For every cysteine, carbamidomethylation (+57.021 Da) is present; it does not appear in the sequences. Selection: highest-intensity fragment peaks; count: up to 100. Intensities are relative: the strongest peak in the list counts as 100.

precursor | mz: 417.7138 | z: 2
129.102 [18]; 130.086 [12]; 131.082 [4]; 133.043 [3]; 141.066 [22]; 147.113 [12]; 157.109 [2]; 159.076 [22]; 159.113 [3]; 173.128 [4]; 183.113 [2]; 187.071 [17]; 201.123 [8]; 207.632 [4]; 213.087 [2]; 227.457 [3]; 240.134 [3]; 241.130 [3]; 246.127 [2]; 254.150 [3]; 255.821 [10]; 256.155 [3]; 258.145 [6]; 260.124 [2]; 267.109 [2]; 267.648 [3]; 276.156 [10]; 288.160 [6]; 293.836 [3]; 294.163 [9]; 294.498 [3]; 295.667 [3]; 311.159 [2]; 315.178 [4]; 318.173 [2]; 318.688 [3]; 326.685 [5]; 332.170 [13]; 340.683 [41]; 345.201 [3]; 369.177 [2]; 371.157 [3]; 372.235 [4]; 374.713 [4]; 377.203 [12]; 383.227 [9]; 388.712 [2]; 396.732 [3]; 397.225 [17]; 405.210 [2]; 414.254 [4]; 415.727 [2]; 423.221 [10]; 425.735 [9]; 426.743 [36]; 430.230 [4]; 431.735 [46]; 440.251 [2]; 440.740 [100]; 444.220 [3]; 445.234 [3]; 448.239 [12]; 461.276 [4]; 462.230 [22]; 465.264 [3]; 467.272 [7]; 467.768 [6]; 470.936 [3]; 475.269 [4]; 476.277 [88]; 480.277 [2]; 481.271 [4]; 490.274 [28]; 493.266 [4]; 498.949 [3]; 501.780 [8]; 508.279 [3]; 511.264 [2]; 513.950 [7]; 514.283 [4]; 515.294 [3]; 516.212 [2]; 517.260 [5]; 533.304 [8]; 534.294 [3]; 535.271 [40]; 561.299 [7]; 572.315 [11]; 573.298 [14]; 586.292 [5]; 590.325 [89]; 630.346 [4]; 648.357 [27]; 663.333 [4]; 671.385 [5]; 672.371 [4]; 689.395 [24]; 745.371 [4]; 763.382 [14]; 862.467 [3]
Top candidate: ADLSATEK
Assignment confidence: 99%
Other possibilities: none found
PTMs: none; Chemical formula: C34H59N9O15; Theoretical neutral mass: 833.4131 Da; Precursor error: -0.0 ppm; Cleavages seen: 7 of 7; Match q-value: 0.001; Taxon: Trichoplusia ni; Order not fixed by the main ion series: none
Peak identities: 147.113 = y1 | 276.156 = y2 | 377.203 = y3 | 448.239 = y4 | 535.271 = y5 | 648.357 = y6 | 763.382 = y7 | 187.071 = b2 | 129.102 = y1-H2O | 130.086 = y1-NH3 | 258.145 = y2-H2O | 430.230 = y4-H2O | 517.260 = y5-H2O | 630.346 = y6-H2O | 745.371 = y7-H2O | 369.177 = b4-H2O | 159.076 = a2

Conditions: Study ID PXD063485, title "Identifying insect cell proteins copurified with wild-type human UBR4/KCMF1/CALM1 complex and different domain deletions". Species sampled: Trichoplusia ni. The sample: strain: High Five cells; material: purified recombinant human UBR4/KCMF1/CALM1 complex with copurified insect proteins; extract: HisTrap affinity and size-exclusion purification. Digestion was done with trypsin. Spectra were recorded on Orbitrap Exploris 480 using HCD fragmentation.